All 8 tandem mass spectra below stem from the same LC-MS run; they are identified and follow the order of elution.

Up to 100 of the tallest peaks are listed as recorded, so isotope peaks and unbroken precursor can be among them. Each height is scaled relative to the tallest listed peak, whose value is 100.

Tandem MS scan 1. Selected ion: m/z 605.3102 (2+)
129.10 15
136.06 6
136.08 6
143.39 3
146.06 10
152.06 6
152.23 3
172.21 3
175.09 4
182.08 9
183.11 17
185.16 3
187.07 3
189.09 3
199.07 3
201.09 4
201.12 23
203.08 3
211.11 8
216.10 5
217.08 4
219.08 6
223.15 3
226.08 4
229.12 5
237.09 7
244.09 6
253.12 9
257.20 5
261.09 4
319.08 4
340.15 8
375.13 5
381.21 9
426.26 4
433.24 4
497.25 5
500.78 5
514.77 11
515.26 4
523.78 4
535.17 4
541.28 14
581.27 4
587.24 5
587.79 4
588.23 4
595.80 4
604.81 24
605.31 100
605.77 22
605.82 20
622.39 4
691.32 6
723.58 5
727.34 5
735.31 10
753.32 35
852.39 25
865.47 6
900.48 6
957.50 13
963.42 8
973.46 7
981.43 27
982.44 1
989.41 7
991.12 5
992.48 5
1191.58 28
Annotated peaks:
- y1, 182.08
- y2, 253.12
- y3, 381.21
- y5, 622.39
- y7, 865.47
- y7^2+, 433.24
- y9^2+, 541.28
- b3, 216.10
- b6, 588.23
- b9, 957.50
- b10^2+, 514.77
- prec^2+, 605.31
- immonium Y, 136.08
Top candidate: GASENELKKAY
ID confidence: firm
Mods: none
Mass error: +1.8 ppm
Share of listed intensity explained: 29%
Observed mass: 1208.606 Da

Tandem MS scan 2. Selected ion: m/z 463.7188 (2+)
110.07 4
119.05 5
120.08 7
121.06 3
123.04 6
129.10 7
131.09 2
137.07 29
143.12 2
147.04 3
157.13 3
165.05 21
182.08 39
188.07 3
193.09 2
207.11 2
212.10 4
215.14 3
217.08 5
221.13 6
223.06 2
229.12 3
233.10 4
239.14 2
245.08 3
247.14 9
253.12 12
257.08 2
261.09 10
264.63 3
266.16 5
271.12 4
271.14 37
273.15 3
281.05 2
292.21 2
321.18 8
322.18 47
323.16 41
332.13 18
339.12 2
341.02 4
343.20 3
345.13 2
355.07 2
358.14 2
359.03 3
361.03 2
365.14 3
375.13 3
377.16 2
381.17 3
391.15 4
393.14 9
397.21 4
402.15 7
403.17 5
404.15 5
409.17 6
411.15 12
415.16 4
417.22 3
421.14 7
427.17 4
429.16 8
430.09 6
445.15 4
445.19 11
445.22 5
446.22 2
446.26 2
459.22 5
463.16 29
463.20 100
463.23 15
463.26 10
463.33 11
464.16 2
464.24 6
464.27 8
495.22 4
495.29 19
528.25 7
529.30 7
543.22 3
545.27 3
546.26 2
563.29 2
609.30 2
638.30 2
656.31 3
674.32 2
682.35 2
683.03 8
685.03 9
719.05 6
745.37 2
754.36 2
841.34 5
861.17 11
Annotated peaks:
- y1, 182.08
- y2, 253.12
- b2, 261.09
- b3, 332.13
- b5, 546.26
- b6, 674.32
- b5-18, 528.25
- b6-18, 656.31
- a2, 233.10
Top candidate: MEALTQAY
ID confidence: firm
Mods: none
Mass error: +1.6 ppm
Share of listed intensity explained: 12%
Observed mass: 925.423 Da

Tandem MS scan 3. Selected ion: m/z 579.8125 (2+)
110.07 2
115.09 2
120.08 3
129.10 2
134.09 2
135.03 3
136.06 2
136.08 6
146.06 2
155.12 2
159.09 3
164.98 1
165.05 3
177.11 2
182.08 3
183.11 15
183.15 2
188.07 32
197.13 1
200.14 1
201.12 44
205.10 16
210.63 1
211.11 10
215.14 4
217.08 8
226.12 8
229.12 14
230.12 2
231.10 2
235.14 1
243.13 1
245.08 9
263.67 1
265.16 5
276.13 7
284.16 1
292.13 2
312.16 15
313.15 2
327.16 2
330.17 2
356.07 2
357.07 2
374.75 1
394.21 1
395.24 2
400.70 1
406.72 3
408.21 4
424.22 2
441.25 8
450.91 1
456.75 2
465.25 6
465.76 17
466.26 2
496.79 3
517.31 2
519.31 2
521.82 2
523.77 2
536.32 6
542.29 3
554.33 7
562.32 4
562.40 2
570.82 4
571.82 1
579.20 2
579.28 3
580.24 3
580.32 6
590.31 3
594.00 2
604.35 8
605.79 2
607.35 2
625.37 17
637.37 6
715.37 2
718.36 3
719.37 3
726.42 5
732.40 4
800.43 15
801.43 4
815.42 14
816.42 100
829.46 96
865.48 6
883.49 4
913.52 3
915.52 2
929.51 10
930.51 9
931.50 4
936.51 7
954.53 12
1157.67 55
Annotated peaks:
- y1, 205.10
- y2, 276.13
- y4, 517.31
- y5, 604.35
- y6, 732.40
- y7, 829.46
- y8^2+, 465.76
- b2, 229.12
- b3, 330.17
- b8, 883.49
- b9, 954.53
- y7-17^2+, 406.72
- y8-18^2+, 456.75
- b2-18, 211.11
- b3-18, 312.16
- b8-18, 865.48
- b9-18, 936.51
- a2, 201.12
- internal PQS, 313.15
- internal TPQ, 327.16
- internal PQSK, 441.25
- internal PQSKI, 554.33
- internal PQSKIA, 625.37
- immonium W, 159.09
- b2 iso1, 230.12
- y8^2+ iso1, 466.26
Top candidate: EVTPQSKIAW
ID confidence: firm
Mods: none
Mass error: +2.0 ppm
Share of listed intensity explained: 41%
Observed mass: 1157.610 Da

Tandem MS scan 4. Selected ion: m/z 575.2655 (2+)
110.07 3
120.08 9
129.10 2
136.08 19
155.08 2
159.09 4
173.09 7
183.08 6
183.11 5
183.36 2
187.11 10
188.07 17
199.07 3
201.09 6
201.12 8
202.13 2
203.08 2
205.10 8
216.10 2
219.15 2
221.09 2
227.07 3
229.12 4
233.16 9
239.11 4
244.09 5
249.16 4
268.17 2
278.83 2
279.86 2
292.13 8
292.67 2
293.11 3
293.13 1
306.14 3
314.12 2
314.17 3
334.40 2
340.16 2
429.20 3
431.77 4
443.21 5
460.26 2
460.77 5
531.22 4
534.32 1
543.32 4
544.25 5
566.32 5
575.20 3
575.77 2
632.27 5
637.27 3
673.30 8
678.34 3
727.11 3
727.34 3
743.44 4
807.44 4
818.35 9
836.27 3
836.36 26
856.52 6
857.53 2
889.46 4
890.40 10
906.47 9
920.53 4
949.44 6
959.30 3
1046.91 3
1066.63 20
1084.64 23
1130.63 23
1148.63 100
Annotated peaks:
- y1, 205.10
- y2, 306.14
- y3, 443.21
- y4, 544.25
- y5, 673.30
- y6, 836.36
- y7, 949.44
- b2, 201.09
- b3, 314.17
- y6-18, 818.35
- b2-18, 183.08
- a2, 173.09
- internal THT, 340.16
- internal YETH, 531.22
- immonium H, 110.07
- immonium Y, 136.08
- immonium W, 159.09
Top candidate: EAIYETHTW
ID confidence: firm
Mods: none
Mass error: +2.3 ppm
Share of listed intensity explained: 24%
Observed mass: 1148.516 Da

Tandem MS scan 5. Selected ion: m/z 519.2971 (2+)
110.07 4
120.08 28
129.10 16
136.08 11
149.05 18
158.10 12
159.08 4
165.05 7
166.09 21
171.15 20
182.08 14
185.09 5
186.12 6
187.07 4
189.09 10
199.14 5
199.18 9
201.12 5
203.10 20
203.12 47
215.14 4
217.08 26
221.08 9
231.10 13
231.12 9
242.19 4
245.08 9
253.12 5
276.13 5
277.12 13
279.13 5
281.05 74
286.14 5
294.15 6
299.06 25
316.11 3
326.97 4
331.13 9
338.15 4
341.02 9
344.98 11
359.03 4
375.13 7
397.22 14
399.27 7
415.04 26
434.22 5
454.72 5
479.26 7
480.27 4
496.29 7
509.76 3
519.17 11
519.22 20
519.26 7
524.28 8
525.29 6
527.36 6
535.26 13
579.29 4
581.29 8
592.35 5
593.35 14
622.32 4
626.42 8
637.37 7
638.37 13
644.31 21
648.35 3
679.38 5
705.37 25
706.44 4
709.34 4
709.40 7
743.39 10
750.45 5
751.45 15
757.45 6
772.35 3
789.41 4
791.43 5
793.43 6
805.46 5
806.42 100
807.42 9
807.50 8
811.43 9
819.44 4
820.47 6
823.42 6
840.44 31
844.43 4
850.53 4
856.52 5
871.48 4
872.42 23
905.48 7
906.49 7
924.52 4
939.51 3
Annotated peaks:
- y1, 182.08
- y4, 480.27
- y5, 593.35
- y6, 706.44
- y7, 807.50
- b2, 231.10
- b7, 757.45
- b8, 856.52
- a2, 203.10
- immonium Y, 136.08
Top candidate: TETLIKAVY
ID confidence: good
Mods: none
Mass error: -0.8 ppm
Share of listed intensity explained: 9%
Observed mass: 1036.580 Da
Apparently also in the isolation window: VVMNVVHQL (2+), giving b2 199.14, y3 397.22, y4 496.29, y6 709.40, y7 840.44, y8 939.51

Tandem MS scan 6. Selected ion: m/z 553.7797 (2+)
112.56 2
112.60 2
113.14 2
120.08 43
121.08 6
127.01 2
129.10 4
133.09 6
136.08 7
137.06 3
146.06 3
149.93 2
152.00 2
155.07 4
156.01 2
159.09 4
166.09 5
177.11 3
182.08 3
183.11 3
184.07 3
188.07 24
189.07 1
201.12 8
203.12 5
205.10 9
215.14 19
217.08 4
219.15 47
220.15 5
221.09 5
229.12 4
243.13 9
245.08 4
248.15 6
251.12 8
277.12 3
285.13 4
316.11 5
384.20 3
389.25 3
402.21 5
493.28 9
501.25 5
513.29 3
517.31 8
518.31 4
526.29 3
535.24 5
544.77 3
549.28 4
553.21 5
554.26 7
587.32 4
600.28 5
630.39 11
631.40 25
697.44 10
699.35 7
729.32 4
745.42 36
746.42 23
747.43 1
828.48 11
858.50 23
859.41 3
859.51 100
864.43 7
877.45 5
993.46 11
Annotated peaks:
- y1, 166.09
- y3, 402.21
- y4, 549.28
- y7, 864.43
- y8, 993.46
- b2, 243.13
- a2, 215.14
- prec-18^2+, 544.77
- immonium F, 120.08
- immonium F iso1, 121.08
Top candidate: IEDTVFHVF
ID confidence: firm
Mods: none
Mass error: +0.4 ppm
Share of listed intensity explained: 18%
Observed mass: 1105.545 Da
Apparently also in the isolation window: FVIDLQTRL (2+), giving y3 389.25, y4 517.31, y5 630.39, y6 745.42, y7 858.50

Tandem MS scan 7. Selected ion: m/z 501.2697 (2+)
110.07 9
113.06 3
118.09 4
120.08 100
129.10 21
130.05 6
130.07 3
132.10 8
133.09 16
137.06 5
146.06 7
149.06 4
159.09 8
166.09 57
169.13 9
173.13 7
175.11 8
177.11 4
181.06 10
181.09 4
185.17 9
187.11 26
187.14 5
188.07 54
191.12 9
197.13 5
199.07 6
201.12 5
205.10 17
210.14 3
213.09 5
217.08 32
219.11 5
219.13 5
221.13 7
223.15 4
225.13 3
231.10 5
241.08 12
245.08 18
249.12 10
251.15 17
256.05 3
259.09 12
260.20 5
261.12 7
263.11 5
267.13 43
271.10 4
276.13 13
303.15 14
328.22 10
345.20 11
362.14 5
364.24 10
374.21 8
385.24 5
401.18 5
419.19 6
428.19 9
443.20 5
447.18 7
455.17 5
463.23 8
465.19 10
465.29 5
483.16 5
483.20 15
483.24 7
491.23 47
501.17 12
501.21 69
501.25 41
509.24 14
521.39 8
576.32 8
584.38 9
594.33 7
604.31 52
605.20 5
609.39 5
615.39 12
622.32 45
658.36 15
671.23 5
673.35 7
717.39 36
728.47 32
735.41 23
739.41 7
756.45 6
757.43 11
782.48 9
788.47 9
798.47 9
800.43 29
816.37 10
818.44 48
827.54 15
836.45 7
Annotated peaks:
- y1, 166.09
- y2, 267.13
- b2, 259.09
- b4, 509.24
- b5, 622.32
- b6, 735.41
- b7, 836.45
- y2-18, 249.12
- b2-18, 241.08
- b4-18, 491.23
- b5-18, 604.31
- b6-18, 717.39
- b7-18, 818.44
- a2, 231.10
- a5, 594.33
- internal LH-28, 223.15
- internal LH, 251.15
- internal LIT, 328.22
- internal LHL, 364.24
- immonium H, 110.07
- immonium F, 120.08
Top candidate: EELHLITF
ID confidence: firm
Mods: none
Mass error: +1.9 ppm
Share of listed intensity explained: 40%
Observed mass: 1000.525 Da

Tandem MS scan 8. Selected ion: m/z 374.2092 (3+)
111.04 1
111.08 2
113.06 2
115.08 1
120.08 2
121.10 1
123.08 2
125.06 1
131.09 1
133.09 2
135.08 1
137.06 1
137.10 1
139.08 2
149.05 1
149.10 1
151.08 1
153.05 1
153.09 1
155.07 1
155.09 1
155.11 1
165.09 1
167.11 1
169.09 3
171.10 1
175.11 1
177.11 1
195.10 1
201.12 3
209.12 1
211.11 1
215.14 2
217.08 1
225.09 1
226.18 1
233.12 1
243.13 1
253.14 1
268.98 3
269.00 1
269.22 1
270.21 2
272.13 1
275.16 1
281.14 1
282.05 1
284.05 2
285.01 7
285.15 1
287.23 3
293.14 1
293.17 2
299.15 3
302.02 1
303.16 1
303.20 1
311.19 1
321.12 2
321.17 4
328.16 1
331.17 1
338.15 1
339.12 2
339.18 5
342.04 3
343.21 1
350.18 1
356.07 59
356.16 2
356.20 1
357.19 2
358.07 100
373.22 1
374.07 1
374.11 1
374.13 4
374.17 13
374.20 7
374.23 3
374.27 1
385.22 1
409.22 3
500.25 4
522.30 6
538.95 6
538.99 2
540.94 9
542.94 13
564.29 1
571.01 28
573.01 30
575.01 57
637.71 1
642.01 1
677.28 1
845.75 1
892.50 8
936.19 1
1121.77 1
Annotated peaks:
- y3, 409.22
- y4, 522.30
- y5^2+, 311.19
- y7, 892.50
- b3, 385.22
- b4, 500.25
- y4-17^2+, 253.14
- a2, 201.12
- immonium F, 120.08
Top candidate: DIRDVLRSF
ID confidence: good
Mods: none
Mass error: +1.9 ppm
Share of listed intensity explained: 6%
Observed mass: 1119.606 Da

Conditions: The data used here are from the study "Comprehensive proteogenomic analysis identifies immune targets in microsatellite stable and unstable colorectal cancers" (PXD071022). Material from Homo sapiens was analysed. Experimental condition: material: primary tumor tissue (large intestine); clinical group: colorectal adenocarcinoma; extract: HLA class I peptides (W6/32 immunoprecipitation). The peptides were not produced by a protease digestion step. The spectra were recorded on Orbitrap Ascend.